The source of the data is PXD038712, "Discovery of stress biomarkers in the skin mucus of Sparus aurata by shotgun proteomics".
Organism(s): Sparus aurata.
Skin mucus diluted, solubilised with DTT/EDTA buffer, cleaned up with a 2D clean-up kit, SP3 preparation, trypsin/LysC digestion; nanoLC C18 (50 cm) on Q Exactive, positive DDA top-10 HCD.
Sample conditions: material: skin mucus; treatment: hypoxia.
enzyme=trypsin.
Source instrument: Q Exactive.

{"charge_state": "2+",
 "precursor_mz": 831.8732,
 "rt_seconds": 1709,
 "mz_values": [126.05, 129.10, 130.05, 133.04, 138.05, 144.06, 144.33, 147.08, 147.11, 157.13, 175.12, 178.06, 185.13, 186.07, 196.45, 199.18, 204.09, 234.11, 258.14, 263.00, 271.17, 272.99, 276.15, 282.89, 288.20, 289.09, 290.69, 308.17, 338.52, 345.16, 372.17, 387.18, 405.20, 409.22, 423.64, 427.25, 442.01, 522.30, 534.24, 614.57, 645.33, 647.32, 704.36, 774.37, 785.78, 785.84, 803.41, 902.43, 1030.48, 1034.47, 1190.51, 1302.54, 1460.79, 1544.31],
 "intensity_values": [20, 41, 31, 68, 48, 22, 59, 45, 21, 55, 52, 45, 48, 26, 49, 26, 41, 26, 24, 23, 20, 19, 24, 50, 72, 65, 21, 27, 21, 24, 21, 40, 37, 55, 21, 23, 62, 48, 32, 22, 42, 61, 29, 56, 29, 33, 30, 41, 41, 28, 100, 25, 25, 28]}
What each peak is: 175.12 y1, 288.20 y2, 645.33 y5, 774.37 y6, 902.43 y7, 1030.48 y8, 1190.51 y9, 185.13 b2, 345.16 b3, 271.17 y2-17, 157.13 a2, 133.04 immonium C(cam)
First choice: ALC[Carbamidomethyl]QC[Carbamidomethyl]QQENQDLR 0.99
Modified residues: carbamidomethylation on C3 and carbamidomethylation on C5; Molecular formula: C64H107N23O25S2; Calculated mass: 1661.7250 Da; Mass error: +4.1 ppm; Explained intensity: 30%; Source protein: Myosin phosphatase Rho interacting protein (LOC115575949, A0A671WTH7); Residues: 723-735